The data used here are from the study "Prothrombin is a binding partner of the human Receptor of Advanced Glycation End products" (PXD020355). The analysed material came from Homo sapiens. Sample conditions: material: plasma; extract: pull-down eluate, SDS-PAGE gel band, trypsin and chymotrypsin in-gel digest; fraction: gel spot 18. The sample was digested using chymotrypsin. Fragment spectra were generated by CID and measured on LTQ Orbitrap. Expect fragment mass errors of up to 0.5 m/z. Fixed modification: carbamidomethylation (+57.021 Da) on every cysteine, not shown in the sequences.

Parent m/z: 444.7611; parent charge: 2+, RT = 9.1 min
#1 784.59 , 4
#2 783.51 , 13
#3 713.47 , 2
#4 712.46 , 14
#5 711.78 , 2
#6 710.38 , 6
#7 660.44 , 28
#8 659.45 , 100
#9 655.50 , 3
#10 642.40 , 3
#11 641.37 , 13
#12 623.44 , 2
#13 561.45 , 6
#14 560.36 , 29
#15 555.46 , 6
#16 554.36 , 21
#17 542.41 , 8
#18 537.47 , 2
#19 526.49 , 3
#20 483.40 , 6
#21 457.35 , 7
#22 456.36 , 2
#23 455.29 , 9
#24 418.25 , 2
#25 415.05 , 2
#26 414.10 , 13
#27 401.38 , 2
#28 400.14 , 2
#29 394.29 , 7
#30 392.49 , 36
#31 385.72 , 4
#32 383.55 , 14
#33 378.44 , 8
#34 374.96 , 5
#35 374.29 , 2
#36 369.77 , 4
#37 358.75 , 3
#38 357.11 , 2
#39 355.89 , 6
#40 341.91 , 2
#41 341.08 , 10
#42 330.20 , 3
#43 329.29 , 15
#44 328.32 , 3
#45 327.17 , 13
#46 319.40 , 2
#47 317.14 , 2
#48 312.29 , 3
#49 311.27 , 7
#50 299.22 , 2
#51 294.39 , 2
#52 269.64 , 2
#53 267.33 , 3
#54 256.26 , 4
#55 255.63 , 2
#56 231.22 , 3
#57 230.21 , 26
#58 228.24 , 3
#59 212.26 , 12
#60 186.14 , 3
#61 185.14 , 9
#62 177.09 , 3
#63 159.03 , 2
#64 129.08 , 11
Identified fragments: 177.09: y2; 212.26: b2-H2O; 230.21: b2; 311.27: b3-H2O; 317.14: y4-H2O; 329.29: b3; 392.49: b8++; 394.29: y8++; 457.35: b4; 542.41: y6-H2O; 554.36: b5; 555.46: b5 isotope; 560.36: y6; 561.45: y6 isotope; 623.44: b6-H2O; 641.37: b6 or y7-H2O; 659.45: y7; 660.44: y7 isotope; 712.46: b7; 713.47: b7 isotope; 783.51: b8; 784.59: b8 isotope
Assignment: TKVKPSAAS
Probability: 99%
PTMs: none; Calculated mass: 887.5076 Da; Error: +0.0 ppm; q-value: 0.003; Species: Streptomyces avidinii; Observed mass: 887.508 Da; Termini: one end was not made by the enzyme; Residues the ladder does not order: S6-A7